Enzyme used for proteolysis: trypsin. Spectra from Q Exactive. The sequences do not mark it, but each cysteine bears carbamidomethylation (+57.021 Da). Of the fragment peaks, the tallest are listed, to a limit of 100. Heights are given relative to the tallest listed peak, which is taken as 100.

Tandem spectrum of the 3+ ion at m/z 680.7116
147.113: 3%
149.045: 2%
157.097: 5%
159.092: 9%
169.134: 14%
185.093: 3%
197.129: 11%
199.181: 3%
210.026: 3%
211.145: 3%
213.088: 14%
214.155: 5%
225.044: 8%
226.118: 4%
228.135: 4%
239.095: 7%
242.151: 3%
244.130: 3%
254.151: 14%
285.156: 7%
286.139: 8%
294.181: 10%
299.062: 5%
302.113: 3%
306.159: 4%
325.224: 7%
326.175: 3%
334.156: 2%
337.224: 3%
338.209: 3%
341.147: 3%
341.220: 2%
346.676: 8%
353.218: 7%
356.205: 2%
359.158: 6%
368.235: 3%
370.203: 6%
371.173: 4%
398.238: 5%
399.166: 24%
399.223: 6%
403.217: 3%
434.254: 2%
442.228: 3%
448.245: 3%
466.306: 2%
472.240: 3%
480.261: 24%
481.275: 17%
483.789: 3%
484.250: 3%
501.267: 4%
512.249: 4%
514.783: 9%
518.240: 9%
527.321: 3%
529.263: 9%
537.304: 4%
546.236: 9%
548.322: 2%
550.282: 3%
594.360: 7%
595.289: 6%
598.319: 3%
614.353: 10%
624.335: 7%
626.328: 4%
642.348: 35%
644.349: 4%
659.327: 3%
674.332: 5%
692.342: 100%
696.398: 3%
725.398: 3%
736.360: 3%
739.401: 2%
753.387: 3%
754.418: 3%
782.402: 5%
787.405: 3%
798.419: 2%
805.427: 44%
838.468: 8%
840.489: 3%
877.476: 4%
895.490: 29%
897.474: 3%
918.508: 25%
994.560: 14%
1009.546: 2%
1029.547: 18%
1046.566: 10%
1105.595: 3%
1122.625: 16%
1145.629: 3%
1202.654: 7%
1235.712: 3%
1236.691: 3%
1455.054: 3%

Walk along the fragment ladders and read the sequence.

In neutral form, the 3+ precursor at m/z 680.7116 has a mass of 2039.113 Da.

y series (read from the C-terminus; start 19.018, water plus a proton):
y1 147.113: +128.095 = K
y2 294.181: +147.068 = F
y3 480.261: +186.080 = W
y4 595.289: +115.028 = D
y5 692.342: +97.053 = P
y6 805.427: +113.085 = L/I
y7 918.508: +113.081 = L/I
y8 1046.566: +128.058 = Q
y9 1145.629: +99.063 = V
y10 1202.654: +57.025 = G
End of the y ladder to MH+: 837.47 = an unread stretch

b series, reading in from the N-terminus, initial value a proton (1.007):
b2 244.130: +243.123 = maybe D + K, or R + S; order not shown
b3 359.158: +115.028 = D
b5 529.263: +170.105 = maybe A + V, or G + L/I; order not shown
b6 642.348: +113.085 = L/I
b7 739.401: +97.053 = P
b8 838.468: +99.067 = V
b9 895.490: +57.022 = G
b10 994.560: +99.070 = V
b11 1122.625: +128.065 = Q
b12 1235.712: +113.087 = L/I

So far the sequence reads (243.123 Da)D(170.105 Da)LPVGVQLLPDWFK, with masses in place of the unread parts. I and L are not distinguished.

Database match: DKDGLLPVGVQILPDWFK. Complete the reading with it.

- DK: calculated 243.122, observed 243.123
- GL: calculated 170.106, observed 170.105
Peptide mass: 2039.109 Da (calculated).

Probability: 98%
Annotated peaks: 692.342 -> y5 | 805.427 -> y6 | 642.348 -> b6 | 895.490 -> b9 | 918.508 -> y7 | 399.166 -> internal-PDW | 480.261 -> y3 | 1029.547 -> y8-NH3 | 481.275 -> internal-PVGVQ | 1122.625 -> b11 | 994.560 -> b10 | 254.151 -> internal-PVG | 169.134 -> internal-PV-CO | 213.088 -> internal-PD | 197.129 -> internal-PV | 614.353 -> a6 | 294.181 -> y2 | 1046.566 -> y8 | 529.263 -> b5 | 514.783 -> y8-H2O++ | 159.092 -> imm W | 546.236 -> internal-PDWF | 286.139 -> internal-DGL | 346.676 -> y5++ | 838.468 -> b8 | 1202.654 -> y10 | 353.218 -> internal-PVGV | 624.335 -> b6-H2O | 285.156 -> internal-GVQ | 594.360 -> internal-PVGVQI | 595.289 -> y4 | 370.203 -> b7++ | 399.223 -> internal-DGLL | 359.158 -> b3 | 214.155 -> internal-QI-CO | 674.332 -> y5-H2O | 398.238 -> internal-GVQI | 157.097 -> internal-VG | 512.249 -> internal-LPDW | 501.267 -> a5 | 226.118 -> b2-H2O | 228.135 -> internal-VQ | 877.476 -> b9-H2O | 306.159 -> internal-WF-CO | 242.151 -> internal-QI | 147.113 -> y1 | 302.113 -> internal-DW | 403.217 -> y6++ | 1235.712 -> b12 | 1105.595 -> b11-NH3 | 448.245 -> b9++ | 211.145 -> internal-LP | 185.093 -> internal-PD-CO | 244.130 -> b2 | 1145.629 -> y9 | 341.147 -> b3-H2O | 326.175 -> internal-LPD | 341.220 -> internal-VQI | 334.156 -> internal-WF | 739.401 -> b7